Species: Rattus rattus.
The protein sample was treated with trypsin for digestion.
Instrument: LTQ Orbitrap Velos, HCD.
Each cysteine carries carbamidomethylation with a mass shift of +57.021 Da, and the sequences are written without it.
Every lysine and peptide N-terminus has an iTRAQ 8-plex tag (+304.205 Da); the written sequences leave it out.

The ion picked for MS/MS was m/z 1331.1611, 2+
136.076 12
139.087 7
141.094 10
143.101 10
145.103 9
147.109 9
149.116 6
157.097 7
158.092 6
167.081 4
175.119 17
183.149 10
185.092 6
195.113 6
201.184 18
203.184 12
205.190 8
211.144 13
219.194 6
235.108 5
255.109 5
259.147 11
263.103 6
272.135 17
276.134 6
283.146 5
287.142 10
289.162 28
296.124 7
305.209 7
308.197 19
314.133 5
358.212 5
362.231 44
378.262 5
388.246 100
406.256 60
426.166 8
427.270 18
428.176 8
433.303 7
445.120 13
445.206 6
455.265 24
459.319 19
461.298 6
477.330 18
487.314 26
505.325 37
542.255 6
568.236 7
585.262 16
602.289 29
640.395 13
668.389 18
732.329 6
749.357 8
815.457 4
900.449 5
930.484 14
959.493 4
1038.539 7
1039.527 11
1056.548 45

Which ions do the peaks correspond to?
y1 (175.12); y2 (289.16); y5 (602.29); y6 (749.36); y8 (959.49); y9 (1056.55); b1 (406.26); b2 (505.33); b3 (668.39); b4 (815.46); b5 (930.48); y1-NH3 (158.09); y2-NH3 (272.14); y5-NH3 (585.26); y6-NH3 (732.33); y9-H2O (1038.54); y9-NH3 (1039.53); b2-H2O (487.31); a1 (378.26); a2 (477.33); a3 (640.40); internal VG (157.10); internal PS-H2O (167.08); internal PL-CO (183.15); internal PS (185.09); internal PP (195.11); internal PL (211.14); internal FD-CO (235.11); internal FD (263.10); internal FQ (276.13); internal PSE-H2O (296.12); internal PPL (308.20); internal PSE (314.13); internal PLF (358.21); internal YFD (426.17); internal PSEN (428.18); internal PPLF (455.27); immonium Y (136.08); intact tag (305.21)

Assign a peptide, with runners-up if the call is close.
TVYFDFQVGEDPPLFPSENR
Probability correct: 99%

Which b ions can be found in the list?
b1, b2, b3, b4 and b5.

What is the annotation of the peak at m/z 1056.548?
What appears at m/z 1056.548 is y9, namely the last 9 residues (PPLFPSENR), charge 1+.

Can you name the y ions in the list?
y1, y2, y5, y6, y8 and y9.